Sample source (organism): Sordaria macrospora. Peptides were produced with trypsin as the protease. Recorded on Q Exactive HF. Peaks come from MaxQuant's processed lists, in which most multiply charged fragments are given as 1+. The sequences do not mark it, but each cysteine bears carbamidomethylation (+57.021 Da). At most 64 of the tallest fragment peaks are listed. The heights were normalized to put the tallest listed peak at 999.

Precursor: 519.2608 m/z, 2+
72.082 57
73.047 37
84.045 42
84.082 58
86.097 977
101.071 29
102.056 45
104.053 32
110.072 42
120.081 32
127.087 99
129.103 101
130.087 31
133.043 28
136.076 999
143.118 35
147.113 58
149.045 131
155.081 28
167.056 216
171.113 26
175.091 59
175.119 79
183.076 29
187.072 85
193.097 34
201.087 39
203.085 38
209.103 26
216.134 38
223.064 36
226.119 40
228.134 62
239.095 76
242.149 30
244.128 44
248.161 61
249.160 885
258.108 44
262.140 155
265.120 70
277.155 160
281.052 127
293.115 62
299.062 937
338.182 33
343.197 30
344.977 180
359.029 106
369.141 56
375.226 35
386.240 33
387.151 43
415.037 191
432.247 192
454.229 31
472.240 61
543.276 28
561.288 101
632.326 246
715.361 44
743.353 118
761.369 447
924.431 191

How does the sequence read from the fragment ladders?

Converting the precursor at m/z 519.2608 (2+) to neutral mass gives 1036.507 Da.

We read the y series from the C-terminus, starting from water plus a proton (19.018):
y1 147.113: +128.095 = K
y2 262.140: +115.027 = possibly D
y3 375.226: +113.086 = L/I
y4 432.247: +57.021 = G
y5 561.288: +129.041 = E
y6 632.326: +71.038 = A
y7 761.369: +129.043 = E
y8 924.431: +163.062 = Y
From the last y ion to the intact peptide (MH+): 113.08 = L/I

These singly charged ions give only part of the sequence: LYEAEGL(115.027 Da)K. Leu and Ile weigh the same, so both are written L.

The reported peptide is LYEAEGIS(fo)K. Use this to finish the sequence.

115.027 = S(fo) (calculated 115.027)
Whole peptide: calculated 1036.508 Da, measured 1036.507.

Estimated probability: 90%
Peak annotations: y(1) (147.113) | y(2) (262.140) | y(3) (375.226) | y(4) (432.247) | y(5) (561.288) | y(6) (632.326) | y(7) (761.369) | y(8) (924.431) | b(2) (277.155) | y(1)-18 (129.103) | y(1)-17 (130.087) | y(2)-18 (244.128) | y(5)-18 (543.276) | y(7)-18 (743.353) | a(2) (249.160) | internal-GI-28 (143.118) | internal-GI (171.113) | internal-EA-18 (183.076) | internal-EG (187.072) | internal-EA (201.087) | internal-AEG (258.108) | internal-YE-28 (265.120) | internal-YE (293.115) | internal-EAEG (387.151) | imm. E-18 (84.045) | imm. K-17 (84.082) | imm. L/I (86.097) | imm. E (102.056) | imm. Y (136.076)